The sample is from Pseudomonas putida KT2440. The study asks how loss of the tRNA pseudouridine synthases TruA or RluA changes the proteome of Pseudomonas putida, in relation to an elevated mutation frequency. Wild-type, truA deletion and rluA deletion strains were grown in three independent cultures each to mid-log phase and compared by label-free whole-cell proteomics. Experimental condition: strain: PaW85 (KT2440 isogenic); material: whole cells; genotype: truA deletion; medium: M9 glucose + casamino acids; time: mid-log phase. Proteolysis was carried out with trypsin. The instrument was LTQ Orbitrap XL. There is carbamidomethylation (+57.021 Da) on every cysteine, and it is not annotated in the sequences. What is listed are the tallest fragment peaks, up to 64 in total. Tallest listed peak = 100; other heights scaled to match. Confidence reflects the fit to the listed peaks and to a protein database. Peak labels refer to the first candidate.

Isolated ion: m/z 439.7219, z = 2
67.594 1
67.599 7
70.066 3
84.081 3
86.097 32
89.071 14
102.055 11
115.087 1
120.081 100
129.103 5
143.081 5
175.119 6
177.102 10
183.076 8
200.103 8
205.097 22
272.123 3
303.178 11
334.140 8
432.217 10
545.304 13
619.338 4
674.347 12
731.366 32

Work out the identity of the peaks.
120.081: immonium F, 731.366: y6, 86.097: immonium L/I, 205.097: b2, 545.304: y4, 674.347: y5, 102.055: immonium E, 303.178: y2, 432.217: y3, 177.102: a2, 334.140: b3, 175.119: y1

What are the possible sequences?
FGEIEQR
Estimated confidence: very strong

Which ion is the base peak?
The peak at m/z 120.081 is immonium F: the immonium ion of phenylalanine.

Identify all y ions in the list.
y1, y2, y3, y4, y5 and y6.

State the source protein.
2-oxoadipate dioxygenase/decarboxylase (hglS, Q88CC1), residues 292 to 298.